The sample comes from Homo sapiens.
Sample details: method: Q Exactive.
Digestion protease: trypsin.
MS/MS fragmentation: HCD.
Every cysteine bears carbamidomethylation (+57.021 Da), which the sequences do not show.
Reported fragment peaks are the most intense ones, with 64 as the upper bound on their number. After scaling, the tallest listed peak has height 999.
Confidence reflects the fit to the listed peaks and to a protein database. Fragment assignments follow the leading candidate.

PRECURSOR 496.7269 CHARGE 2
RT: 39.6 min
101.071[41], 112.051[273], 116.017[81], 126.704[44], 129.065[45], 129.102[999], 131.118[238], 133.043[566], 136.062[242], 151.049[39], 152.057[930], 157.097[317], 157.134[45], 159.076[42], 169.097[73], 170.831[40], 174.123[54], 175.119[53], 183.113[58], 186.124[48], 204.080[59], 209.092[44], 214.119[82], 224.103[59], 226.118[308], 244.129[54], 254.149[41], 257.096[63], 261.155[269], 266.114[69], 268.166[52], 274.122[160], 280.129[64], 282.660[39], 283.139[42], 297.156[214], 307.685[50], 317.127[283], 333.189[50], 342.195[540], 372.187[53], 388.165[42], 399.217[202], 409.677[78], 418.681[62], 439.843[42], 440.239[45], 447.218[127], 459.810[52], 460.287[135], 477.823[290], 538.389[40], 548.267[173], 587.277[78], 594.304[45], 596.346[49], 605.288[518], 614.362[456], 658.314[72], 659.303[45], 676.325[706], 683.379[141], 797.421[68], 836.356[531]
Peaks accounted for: 101.071 -> internal-AG-CO, 129.065 -> internal-AG, 129.102 -> a1, 133.043 -> Imm-C(cam), 157.097 -> b1, 159.076 -> internal-GT, 244.129 -> y2-NH3, 261.155 -> y2, 317.127 -> b2, 372.187 -> y3-H2O, 388.165 -> b3, 409.677 -> y8-H2O^2, 418.681 -> y8^2, 447.218 -> y4, 548.267 -> y5, 587.277 -> y6-H2O, 605.288 -> y6, 658.314 -> y7-H2O, 659.303 -> y7-NH3, 676.325 -> y7, 836.356 -> y8
Interpretation: (carb)-LCAGTGENK 99%
Modifications: carbamylation on the N-terminus; Molecular formula: C38H65N13O16S; Calculated monoisotopic mass: 991.4393 Da; Precursor error: -0.0 ppm; Share of listed intensity explained: 47%; Bonds covered: 6 of 8; From protein: Lactotransferrin (LTF, P02788); Residues: 191-199; Protein's organism: Homo sapiens; Precursor neutral mass: 991.439 Da; Residues the ladder does not order: G6-E7, N8-K9